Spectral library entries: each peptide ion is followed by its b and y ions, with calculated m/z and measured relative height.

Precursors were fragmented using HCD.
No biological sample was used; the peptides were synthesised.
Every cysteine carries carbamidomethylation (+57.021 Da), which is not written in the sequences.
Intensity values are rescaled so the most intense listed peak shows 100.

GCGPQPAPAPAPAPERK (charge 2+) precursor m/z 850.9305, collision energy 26
275.081|3 b3
303.214|18 y2
500.192|43 b5
529.309|28 y4
597.245|3 b6
601.338|13 y12++
668.282|56 b7
697.399|30 y6
713.894|30 y14++
742.404|74 y15++
777.878|9 b16++
822.420|4 y16++
836.372|33 b9
865.489|50 y8
1004.462|23 b11
1033.579|90 y10
1104.616|10 y11
1172.552|17 b13
1201.669|100 y12
1398.647|4 b15

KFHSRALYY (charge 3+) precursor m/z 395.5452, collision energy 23
182.081|44 y1
345.145|5 y2
364.204|2 b6++
420.746|35 b7++
502.277|100 b8++
772.399|1 y6
840.484|2 b7

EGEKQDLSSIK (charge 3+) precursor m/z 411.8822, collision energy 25
147.113|14 y1
174.118|1 y3++
217.634|7 y4++
260.197|8 y2
274.176|3 y5++
347.229|22 y3
434.261|100 y4
459.766|5 y8++
524.288|1 y9++
547.345|12 y5
552.798|7 y10++
662.372|8 y6
687.294|4 b6
790.430|1 y7

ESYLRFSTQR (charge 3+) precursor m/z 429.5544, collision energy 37
175.119|53 y1
217.082|1 b2
303.178|23 y2
397.717|60 y6++
404.225|27 y3
454.259|100 y7++
491.257|34 y4
535.791|39 y8++
579.307|19 y9++
638.326|41 y5
649.330|2 b5

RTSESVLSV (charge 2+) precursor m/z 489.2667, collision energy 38
118.086|33 y1
205.118|67 y2
281.135|1 b5++
318.202|2 y3
345.188|2 b3
474.231|16 b4
561.263|62 b5
633.345|26 y6
660.331|100 b6
773.415|33 b7
860.447|8 b8

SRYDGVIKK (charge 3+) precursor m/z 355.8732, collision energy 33
147.113|25 y1
194.650|6 y3++
244.140|29 b2
244.184|3 y4++
261.619|2 b4++
272.694|2 y5++
275.208|41 y2
290.130|1 b5++
388.292|28 y3
407.204|10 b3
487.360|3 y4
522.231|60 b4
544.382|4 y5
579.252|100 b5
659.409|1 y6
678.321|14 b6
791.405|2 b7